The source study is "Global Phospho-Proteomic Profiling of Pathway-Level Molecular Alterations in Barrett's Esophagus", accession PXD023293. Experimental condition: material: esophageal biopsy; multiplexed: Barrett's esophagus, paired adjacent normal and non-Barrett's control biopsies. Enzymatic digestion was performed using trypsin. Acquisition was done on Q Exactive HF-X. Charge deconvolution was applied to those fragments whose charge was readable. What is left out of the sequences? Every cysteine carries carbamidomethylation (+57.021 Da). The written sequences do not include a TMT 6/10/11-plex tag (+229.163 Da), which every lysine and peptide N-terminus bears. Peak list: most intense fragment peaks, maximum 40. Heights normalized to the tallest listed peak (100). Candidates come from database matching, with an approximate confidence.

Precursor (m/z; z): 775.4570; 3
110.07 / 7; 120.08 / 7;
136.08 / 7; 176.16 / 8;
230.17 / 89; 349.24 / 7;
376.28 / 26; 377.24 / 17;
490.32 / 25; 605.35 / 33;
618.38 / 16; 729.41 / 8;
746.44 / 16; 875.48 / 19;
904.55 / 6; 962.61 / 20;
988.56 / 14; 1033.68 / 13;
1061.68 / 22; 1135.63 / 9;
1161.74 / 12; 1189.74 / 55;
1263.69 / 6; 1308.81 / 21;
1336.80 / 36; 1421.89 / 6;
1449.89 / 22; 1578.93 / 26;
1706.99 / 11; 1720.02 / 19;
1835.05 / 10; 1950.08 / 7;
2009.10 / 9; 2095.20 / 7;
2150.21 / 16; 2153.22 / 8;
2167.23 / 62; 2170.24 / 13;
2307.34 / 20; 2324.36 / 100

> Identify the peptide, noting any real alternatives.
1. FIDKVQFLEQQNK [very strong, 99%]

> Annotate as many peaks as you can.
p	2324.36
cleaved tag	230.17
b6	1189.74
b7	1336.80
b3	605.35
b9	1578.93
y1	376.28
b2	490.32
b5	1061.68
b8	1449.89
a7	1308.81
b4	962.61
y5	875.48
y10	1720.02
b1	377.24
y3	618.38
y4	746.44
y6	988.56
a5	1033.68
a6	1161.74
b10	1706.99
b11	1835.05
y7	1135.63
y4-NH3	729.41
imm F	120.08
a1	349.24
y8	1263.69
a8	1421.89

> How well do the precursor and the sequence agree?
The theoretical value, m/z 775.4576, yields a relative error of -0.7 ppm.

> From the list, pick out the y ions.
y1, y3, y4, y5, y6, y7, y8 and y10.

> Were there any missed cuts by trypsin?
1 missed, following K4.

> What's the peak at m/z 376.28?
The peak at m/z 376.28 is assigned to y1, which represents the last residue (K), charge 1+.